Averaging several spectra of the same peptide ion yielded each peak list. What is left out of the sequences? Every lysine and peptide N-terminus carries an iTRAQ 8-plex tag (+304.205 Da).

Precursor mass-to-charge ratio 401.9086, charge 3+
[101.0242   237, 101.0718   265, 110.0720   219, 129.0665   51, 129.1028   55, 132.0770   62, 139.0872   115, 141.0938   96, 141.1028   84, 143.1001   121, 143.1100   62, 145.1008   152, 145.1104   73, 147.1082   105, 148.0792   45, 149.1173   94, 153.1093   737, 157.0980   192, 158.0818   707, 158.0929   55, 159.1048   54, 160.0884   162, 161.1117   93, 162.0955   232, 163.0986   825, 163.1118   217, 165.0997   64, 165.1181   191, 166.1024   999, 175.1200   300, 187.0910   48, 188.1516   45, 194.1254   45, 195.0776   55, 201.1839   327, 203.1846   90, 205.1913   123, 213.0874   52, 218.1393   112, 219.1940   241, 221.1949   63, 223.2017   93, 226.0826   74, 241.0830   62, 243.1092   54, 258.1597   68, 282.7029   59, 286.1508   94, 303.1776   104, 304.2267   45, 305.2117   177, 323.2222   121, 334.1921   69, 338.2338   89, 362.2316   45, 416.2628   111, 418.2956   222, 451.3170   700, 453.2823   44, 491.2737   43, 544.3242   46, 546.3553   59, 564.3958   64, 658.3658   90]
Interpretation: LQNQLQR (probable)
Modifications: only the fixed ones
Calculated monoisotopic mass: 1202.7038 Da
Share of listed intensity explained: 15%
Bonds covered: 6 of 6
Order taken from the database: none
Peak annotations: 175.12 y1 | 303.18 y2 | 416.26 y3 | 544.32 y4 | 658.37 y5 | 418.30 b1 | 546.36 b2 | 158.09 y1-NH3 | 286.15 y2-NH3 | 101.07 immonium Q | 305.21 tag ion

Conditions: Material from Escherichia coli was analysed. Fragmentation by HCD.